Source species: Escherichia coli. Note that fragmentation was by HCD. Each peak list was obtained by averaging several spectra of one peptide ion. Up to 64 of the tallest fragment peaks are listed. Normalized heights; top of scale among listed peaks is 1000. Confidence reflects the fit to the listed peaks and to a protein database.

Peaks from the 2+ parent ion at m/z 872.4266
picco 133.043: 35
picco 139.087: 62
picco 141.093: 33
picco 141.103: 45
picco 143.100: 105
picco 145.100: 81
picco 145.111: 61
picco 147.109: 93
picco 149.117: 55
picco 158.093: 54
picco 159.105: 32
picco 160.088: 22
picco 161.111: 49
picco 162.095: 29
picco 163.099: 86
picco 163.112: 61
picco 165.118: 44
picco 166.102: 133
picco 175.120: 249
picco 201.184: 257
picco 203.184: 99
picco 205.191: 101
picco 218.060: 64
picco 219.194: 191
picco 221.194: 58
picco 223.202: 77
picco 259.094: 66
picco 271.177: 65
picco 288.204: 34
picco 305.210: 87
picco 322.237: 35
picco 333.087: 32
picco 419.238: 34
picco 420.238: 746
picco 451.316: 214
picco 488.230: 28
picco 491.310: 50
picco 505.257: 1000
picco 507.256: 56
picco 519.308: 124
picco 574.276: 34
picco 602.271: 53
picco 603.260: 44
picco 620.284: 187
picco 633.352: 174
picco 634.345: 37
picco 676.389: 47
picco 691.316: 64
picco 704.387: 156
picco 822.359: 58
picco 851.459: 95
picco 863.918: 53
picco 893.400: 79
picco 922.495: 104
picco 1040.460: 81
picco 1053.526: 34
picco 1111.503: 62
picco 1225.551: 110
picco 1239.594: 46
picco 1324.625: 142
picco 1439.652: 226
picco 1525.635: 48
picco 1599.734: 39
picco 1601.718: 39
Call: (+304.21)-DVNAFAMAN(+0.98)GC(+57.02)IR
Posterior probability: 0.99
PTMs: an iTRAQ 8-plex tag on the N-terminus, deamidation on N9 and carbamidomethylation on C11 | Elemental formula: C66[13C]7H118N21[15N]O23S2 | Share of listed intensity explained: 61% | Bonds covered: 11 of 12 | Residues whose order the peaks leave open: G10-C11
Fragment ions: Imm-C(cam) 133.043, y1-NH3 158.093, y1 175.120, internal GC(+57.02) 218.060, y2-NH3 271.177, y2 288.204, cleaved tag 305.210, internal N(+0.98)GC(+57.02) 333.087, b1 420.238, y4-NH3 488.230, a2 491.310, y4 505.257, b2 519.308, y5-NH3 603.260, y5 620.284, b3 633.352, b3 isotope 634.345, a4 676.389, y6 691.316, b4 704.387, y7 822.359, b5 851.459, p-NH3^2 863.918, y8 893.400, b6 922.495, y9 1040.460, b7 1053.526, y10 1111.503, y11 1225.551, b9 1239.594, y12 1324.625